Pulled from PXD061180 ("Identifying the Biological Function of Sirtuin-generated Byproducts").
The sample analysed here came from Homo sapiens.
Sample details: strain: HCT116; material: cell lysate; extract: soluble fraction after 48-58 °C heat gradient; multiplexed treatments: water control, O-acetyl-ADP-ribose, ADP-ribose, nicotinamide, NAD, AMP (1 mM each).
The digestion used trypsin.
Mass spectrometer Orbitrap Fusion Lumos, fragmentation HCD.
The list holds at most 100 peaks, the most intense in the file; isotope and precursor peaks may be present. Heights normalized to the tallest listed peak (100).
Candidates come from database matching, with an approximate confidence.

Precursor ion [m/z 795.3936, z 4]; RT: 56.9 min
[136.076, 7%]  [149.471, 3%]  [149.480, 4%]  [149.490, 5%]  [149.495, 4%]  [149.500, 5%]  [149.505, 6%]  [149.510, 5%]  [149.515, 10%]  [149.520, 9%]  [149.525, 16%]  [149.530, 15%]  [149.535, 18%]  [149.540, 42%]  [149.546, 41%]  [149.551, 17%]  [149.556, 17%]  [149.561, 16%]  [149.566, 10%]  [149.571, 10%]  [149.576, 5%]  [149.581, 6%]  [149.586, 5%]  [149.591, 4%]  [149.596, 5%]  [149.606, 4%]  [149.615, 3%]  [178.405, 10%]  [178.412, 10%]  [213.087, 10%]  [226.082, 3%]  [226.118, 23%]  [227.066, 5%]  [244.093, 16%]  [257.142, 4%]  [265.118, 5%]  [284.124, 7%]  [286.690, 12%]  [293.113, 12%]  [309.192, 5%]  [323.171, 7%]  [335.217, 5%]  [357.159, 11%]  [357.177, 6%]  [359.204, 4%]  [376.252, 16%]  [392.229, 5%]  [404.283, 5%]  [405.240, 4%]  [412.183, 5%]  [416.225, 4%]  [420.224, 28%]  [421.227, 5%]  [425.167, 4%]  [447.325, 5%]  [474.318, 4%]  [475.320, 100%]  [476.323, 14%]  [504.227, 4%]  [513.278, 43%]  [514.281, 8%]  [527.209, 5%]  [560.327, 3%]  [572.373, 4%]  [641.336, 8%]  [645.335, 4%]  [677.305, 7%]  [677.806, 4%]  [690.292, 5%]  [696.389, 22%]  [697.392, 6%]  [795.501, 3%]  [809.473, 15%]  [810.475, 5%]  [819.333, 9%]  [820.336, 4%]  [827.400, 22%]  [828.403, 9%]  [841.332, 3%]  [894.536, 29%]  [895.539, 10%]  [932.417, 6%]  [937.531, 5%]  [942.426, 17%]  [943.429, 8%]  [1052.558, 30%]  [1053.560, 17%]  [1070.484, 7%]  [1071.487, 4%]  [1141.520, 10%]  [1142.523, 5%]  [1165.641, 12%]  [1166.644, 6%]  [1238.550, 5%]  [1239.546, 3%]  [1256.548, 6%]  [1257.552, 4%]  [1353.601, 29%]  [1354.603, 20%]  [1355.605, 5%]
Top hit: (tmtpro)-AVPPPQPQMFGEELPDAQDGEQPGPSR (prob. 0.99)
Modified residues: a TMTpro tag on the N-terminus
Chemical formula: C132[13C]7H213N35[15N]2O46S
Matched intensity: 46%
Cleavages seen: 14 of 26
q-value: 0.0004
Protein match: RNA polymerase II subunit A C-terminal domain phosphatase (CTDP1, Q9Y5B0)
Taxon: Homo sapiens
Order taken from the database: P4-Q6, P7-L14, G20-E21, P25-R27
Ion assignments: 257.142 is y5²⁺, 284.124 is int PDA, 323.171 is int PPQ, 357.159 is int PQM, 359.204 is y3, 376.252 is b1, 412.183 is int PDAQ, 416.225 is y4, 420.224 is int PPPQ, 421.227 is int PPPQ+i, 447.325 is a2, 475.320 is b2, 476.323 is b2+i, 504.227 is int PQMF, 513.278 is y5, 514.281 is y5+i, 527.209 is int PDAQD, 572.373 is b3, 641.336 is y6, 645.335 is int PPPQPQ, 677.305 is y13²⁺, 677.806 is y13²⁺+i, 690.292 is int PQMFGE, 827.400 is y8, 828.403 is y8+i, 894.536 is b6, 895.539 is b6+i, 942.426 is y9, 943.429 is y9+i, 1070.484 is y10, 1071.487 is y10+i, 1141.520 is y11, 1142.523 is y11+i, 1238.550 is y12-H2O, 1239.546 is y12-H2O+i, 1256.548 is y12, 1257.552 is y12+i, 1353.601 is y13, 1354.603 is y13+i, 1355.605 is y13+2i